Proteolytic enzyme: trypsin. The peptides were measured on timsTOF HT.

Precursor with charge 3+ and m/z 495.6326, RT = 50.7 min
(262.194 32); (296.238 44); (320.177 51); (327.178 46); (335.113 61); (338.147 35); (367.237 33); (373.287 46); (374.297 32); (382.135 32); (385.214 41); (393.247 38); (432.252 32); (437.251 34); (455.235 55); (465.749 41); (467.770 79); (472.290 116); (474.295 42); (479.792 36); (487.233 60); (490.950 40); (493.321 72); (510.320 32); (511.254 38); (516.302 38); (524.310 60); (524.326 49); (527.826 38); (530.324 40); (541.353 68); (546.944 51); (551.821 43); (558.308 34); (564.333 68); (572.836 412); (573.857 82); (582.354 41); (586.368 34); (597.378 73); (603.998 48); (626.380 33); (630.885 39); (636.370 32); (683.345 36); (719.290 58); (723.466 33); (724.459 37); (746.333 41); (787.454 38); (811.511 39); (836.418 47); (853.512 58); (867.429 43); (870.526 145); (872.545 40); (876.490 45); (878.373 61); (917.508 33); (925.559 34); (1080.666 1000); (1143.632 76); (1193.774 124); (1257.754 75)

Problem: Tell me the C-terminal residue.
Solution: Arginine, R.

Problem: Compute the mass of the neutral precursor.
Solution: 1483.876 Da, found by subtracting 1.00728 from the m/z and multiplying the difference by 3.

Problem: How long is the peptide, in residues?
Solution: A total of 12 residues.

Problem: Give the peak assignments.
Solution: 467.770 y7 2+; 474.295 prec-CH4SO 3+; 524.310 y8 2+; 524.326 y4-NH3; 541.353 y4; 564.333 y9-NH3 2+; 572.836 y9 2+; 723.466 y6-CH4SO; 787.454 y6; 870.526 y7-CH4SO; 917.508 y7-NH3; 1080.666 y9-CH4SO; 1257.754 y10

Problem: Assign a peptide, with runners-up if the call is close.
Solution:
#1 INIPIFVM[+15.9949]IRPR (confidence 99%)